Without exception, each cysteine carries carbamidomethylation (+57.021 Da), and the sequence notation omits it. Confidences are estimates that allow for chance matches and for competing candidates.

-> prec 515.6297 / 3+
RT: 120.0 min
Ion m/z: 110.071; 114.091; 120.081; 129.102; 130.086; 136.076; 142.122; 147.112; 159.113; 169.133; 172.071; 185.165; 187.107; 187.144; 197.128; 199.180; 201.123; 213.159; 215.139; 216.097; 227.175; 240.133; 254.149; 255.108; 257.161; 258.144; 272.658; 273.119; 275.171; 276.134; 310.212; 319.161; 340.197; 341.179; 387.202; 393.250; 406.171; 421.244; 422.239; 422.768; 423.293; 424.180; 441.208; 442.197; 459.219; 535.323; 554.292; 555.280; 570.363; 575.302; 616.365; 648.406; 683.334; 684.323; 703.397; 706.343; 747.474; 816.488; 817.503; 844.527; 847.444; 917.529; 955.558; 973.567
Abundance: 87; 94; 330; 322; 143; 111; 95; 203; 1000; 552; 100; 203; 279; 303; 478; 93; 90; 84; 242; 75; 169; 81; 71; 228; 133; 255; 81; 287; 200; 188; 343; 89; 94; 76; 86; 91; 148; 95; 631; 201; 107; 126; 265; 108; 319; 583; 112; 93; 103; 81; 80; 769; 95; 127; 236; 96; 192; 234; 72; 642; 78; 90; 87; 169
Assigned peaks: 147.11: y1 +K | 275.17: y2 +Q | 422.24: y3 +F | 535.32: y4 +L | 648.41: y5 +I | 747.47: y6 +V | 844.53: y7 +P | 422.77: y7²⁺ | 973.57: y8 +E | 187.11: b2 +SV | 459.22: b5 +GNT | 129.10: y1-H2O | 130.09: y1-NH3 | 257.16: y2-H2O | 258.14: y2-NH3 | 955.56: y8-H2O | 441.21: b5-H2O | 442.20: b5-NH3 | 554.29: b6-H2O | 555.28: b6-NH3 | 683.33: b7-H2O | 684.32: b7-NH3 | 159.11: a2 | 169.13: int(PV-CO) | 172.07: int(GN) | 185.17: int(VI-CO) | 187.14: int(TI-CO) | 197.13: int(PV) | 199.18: int(IL-CO) | 213.16: int(VI) | 215.14: int(TI) | 216.10: int(NT) | 227.18: int(IL) | 255.11: int(GNT-H2O) | 273.12: int(GNT) | 276.13: int(FQ) | 310.21: int(PVI) | 423.29: int(PVIL) | 570.36: int(PVILF) | 120.08: imm(F)
Putative peptide: SVGNTIEPVILFQK
Confidence: confident
Other candidates: none in contention
Modifications: none
Elemental formula: C71H117N17O21
Monoisotopic mass: 1543.8610 Da
Share of listed intensity explained: 81%
Bonds covered: 10 of 13
Source protein: Microtubule-associated protein 1B (Map1b, P14873)
Protein positions: 401-414
Measured neutral mass: 1543.867 Da
Stretches of unproven order: S1-V2, G3-T5

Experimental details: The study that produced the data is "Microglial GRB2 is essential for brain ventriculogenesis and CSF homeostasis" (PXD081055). Sample organism: Mus musculus. Sample details: material: whole brain; genotype: microglia-specific Grb2 knockout (Cx3cr1-Cre Grb2 fl/fl); health: hydrocephalus. The enzyme used for digestion was trypsin. Note that the data were acquired on Q Exactive Plus with HCD fragmentation.